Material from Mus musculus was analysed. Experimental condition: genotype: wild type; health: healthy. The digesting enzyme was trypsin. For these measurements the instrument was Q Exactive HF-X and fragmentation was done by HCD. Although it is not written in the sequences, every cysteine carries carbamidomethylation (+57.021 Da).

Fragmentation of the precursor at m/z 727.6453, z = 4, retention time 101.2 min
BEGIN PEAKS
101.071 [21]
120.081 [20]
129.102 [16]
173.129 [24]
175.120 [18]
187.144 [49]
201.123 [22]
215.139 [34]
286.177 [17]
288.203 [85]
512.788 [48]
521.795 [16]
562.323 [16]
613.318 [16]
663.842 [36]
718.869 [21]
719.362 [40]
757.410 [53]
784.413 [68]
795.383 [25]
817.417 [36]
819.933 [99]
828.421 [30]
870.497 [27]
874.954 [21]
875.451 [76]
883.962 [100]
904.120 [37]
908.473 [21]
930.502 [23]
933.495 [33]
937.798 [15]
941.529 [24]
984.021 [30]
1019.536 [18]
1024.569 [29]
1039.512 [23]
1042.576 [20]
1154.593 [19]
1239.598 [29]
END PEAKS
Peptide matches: {"LGKEETVLATVQALQTASHLSQQADLR": 0.99}
PTMs: none; Elemental formula: C124H211N37O43; Precursor error: +2.0 ppm; Share of listed intensity explained: 78%; Organism: Mus musculus; Neutral mass: 2906.552 Da
Peak identities:
BEGIN PEAKS
101.071 [21] <Q immonium>
120.081 [20] <unknown>
129.102 [16] <unknown>
173.129 [24] <int TV-CO>
175.120 [18] <y1>
187.144 [49] <unknown>
201.123 [22] <int TV>
215.139 [34] <unknown>
286.177 [17] <int LAT>
288.203 [85] <y2>
512.788 [48] <b10-H2O^2>
521.795 [16] <b10^2>
562.323 [16] <b11-H2O^2>
613.318 [16] <y11^2>
663.842 [36] <y12^2>
718.869 [21] <y13-H2O^2>
719.362 [40] <y13-NH3^2>
757.410 [53] <b7>
784.413 [68] <y14^2>
795.383 [25] <unknown>
817.417 [36] <y7>
819.933 [99] <y15^2>
828.421 [30] <unknown>
870.497 [27] <b8>
874.954 [21] <y16-H2O^2>
875.451 [76] <y16-NH3^2>
883.962 [100] <y16^2>
904.120 [37] <unknown>
908.473 [21] <unknown>
930.502 [23] <y8>
933.495 [33] <y17^2>
937.798 [15] <unknown>
941.529 [24] <b9>
984.021 [30] <y18^2>
1019.536 [18] <y19^2>
1024.569 [29] <b10-H2O>
1039.512 [23] <unknown>
1042.576 [20] <b10>
1154.593 [19] <y10>
1239.598 [29] <unknown>
END PEAKS